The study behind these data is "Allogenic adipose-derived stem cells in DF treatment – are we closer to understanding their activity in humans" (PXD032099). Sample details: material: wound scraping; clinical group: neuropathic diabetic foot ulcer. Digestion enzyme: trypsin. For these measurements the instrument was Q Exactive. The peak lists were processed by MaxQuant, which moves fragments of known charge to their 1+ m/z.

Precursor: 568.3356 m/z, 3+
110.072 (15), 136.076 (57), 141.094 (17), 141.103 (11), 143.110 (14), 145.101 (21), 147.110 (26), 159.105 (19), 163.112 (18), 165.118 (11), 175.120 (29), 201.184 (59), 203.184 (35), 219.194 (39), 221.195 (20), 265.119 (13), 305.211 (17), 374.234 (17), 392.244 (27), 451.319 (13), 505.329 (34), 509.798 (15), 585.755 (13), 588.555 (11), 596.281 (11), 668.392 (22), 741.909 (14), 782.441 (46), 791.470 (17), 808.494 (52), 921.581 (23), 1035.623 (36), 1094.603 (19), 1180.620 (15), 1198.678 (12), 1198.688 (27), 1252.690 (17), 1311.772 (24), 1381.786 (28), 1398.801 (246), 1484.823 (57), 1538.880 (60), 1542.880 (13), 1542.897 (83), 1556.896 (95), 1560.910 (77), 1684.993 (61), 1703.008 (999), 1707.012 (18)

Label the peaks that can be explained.
136.08: Imm-Y | 175.12: y1 | 305.21: intact tag | 392.24: b1 | 505.33: b2 | 509.80: y7-NH3²⁺ | 668.39: b3 | 782.44: b4 | 791.47: y5-NH3 | 808.49: y5 | 921.58: y6 | 1035.62: y7 | 1198.69: y8 | 1311.77: y9 | 1703.01: p

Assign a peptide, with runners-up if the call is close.
(itraq8)-SLYNLGGSK(itraq8)R
Assignment confidence: confident, 99%
Competing matches: none

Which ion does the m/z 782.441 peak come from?
The peak at m/z 782.441 comes from b4, that is, the first 4 residues (SLYN), charge 1+.

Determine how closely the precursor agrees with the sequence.
The calculated m/z equals 568.3402; accordingly, the error equals -8.1 ppm.